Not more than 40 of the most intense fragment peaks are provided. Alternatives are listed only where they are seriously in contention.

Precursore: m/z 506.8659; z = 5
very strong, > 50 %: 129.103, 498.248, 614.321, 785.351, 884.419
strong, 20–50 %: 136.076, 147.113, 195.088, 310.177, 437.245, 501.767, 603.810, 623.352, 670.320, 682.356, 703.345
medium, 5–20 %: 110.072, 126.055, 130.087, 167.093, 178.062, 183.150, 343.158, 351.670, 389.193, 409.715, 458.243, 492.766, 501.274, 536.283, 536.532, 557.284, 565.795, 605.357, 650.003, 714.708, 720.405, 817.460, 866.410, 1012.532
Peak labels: y8++ (437.245), y9++ +Q (501.274), y10++ +Q[Deamidated] (565.795), y11++ +P (614.321), y15+++ (536.283), y18+++ +QGR (650.003), y19+++ +P (682.356), y20+++ +P (714.708), b2+ +GH (195.088), b4+ +PP (389.193), b12++ (603.810), y5-NH3+ (605.357), y10-NH3++ (557.284), a2+ (167.093), imm(H) (110.072)
Peptide call: GHPPPPQGRPQGPPQ[Deamidated]QGGHPRPPR - 50%; else GHPPPPQGRPQGPPQQ[Deamidated]GGHPRPPR - 40%
Localization is not certain.
Source protein: Salivary acidic proline-rich phosphoprotein 1/2 (PRH1, P02810)
Location: 99-122

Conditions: Sample from Homo sapiens. Conditions of this sample: material: stimulated saliva; extract: LysC and trypsin digest; method: nano-LC C18 reversed phase, Q Exactive HF, top12 DDA HCD. These are HCD spectra.